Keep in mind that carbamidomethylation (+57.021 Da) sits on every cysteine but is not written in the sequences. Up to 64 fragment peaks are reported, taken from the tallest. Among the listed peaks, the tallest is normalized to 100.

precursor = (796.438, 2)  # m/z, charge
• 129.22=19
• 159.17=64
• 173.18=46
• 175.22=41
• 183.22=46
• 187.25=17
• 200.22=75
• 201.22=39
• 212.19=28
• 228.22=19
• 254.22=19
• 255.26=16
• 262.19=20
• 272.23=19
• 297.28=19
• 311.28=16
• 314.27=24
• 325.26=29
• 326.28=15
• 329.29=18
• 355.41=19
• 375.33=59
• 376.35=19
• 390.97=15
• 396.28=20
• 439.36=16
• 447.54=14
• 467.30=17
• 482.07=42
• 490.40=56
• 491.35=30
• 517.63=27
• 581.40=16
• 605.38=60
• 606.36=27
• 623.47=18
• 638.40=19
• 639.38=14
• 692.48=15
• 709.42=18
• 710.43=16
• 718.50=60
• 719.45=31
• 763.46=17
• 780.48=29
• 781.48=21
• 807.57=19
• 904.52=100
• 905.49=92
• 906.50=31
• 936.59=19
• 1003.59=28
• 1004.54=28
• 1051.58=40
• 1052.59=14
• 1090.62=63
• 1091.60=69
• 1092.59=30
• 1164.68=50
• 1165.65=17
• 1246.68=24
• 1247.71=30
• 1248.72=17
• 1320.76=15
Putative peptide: TVAGVIDEALTTVFR
Match confidence: confident, 99%
Close rivals: none
Modifications: none
Chemical formula: C71H118N18O23
Monoisotopic mass: 1590.8617 Da
Explained intensity: 22%
Bonds covered: 8 of 14
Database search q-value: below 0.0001
Protein: tRNA pseudouridine synthase A (truA, I7FGI9)
Residues: 46-60
Observed mass: 1590.861 Da
Fragment assignments: {"175.22": "y_1", "623.47": "y_5", "807.57": "y_7", "936.59": "y_8", "1051.58": "y_9", "1164.68": "y_10", "1320.76": "y_12", "272.23": "b_3", "329.29": "b_4", "1246.68": "y_11-NH3", "183.22": "b_2-H2O", "254.22": "b_3-H2O", "311.28": "b_4-H2O", "638.40": "b_7-H2O", "173.18": "a_2", "1165.65": "y_10 13C"}

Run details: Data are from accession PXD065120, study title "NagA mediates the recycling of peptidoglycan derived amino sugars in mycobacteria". The origin of the sample is Mycolicibacterium smegmatis. Digestion: trypsin. The experiment used Orbitrap Fusion as its mass spectrometer. The fragment scans are low resolution (about ±0.5 m/z).